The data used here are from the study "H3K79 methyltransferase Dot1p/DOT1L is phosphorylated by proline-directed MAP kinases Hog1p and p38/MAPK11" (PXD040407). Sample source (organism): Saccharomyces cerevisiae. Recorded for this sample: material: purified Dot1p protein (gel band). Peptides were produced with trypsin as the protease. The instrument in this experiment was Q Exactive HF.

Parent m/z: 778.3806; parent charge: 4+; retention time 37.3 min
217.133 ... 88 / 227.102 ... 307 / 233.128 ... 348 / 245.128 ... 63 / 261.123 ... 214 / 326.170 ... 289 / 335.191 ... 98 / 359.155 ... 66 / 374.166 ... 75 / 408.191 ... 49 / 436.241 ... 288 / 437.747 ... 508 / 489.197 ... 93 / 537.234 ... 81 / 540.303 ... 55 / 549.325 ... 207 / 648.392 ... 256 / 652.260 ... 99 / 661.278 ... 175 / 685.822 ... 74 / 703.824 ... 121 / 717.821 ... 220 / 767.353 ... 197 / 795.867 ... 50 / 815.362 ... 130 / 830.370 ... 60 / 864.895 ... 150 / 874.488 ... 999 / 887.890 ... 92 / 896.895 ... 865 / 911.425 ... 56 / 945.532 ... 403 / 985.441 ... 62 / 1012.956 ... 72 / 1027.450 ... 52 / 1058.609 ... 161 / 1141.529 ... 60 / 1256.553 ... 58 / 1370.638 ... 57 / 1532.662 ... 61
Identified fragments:
mz,ion
335.191,y3 +STK
436.241,y4 +T
549.325,y5 +I
648.392,y6 +V
874.488,y8 +PE
437.747,y8^2
945.532,y9 +A
1058.609,y10 +L
261.123,b2 +YP
408.191,b3 +F
537.234,b4 +E
652.260,b5 +D
661.278,b12^2
717.821,b13^2 +I
767.353,b14^2 +V
795.867,b15^2 +G
896.895,b17^2 +SD
1370.638,b13-CH4SO
830.370,b16-H2O^2
887.890,b17-H2O^2
233.128,a2
217.133,internal-PF-CO
227.102,internal-PE
245.128,internal-PF
326.170,internal-PEV
359.155,internal-VGSD
489.197,internal-PFED
540.303,internal-PEVIT
Proposed sequence: YPFEDGVTM(+15.99)AHGIVGSDPYLAPEVITSTK [99%]
Elemental formula: C140H212N32O46S | Calculated mass: 3109.4954 Da | Intensity explained: 87% | Backbone bonds with an ion: 16 of 28 | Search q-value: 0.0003 | Protein: Serine/threonine-protein kinase HRK1 (HRK1, Q08732) | Neutral mass: 3109.493 Da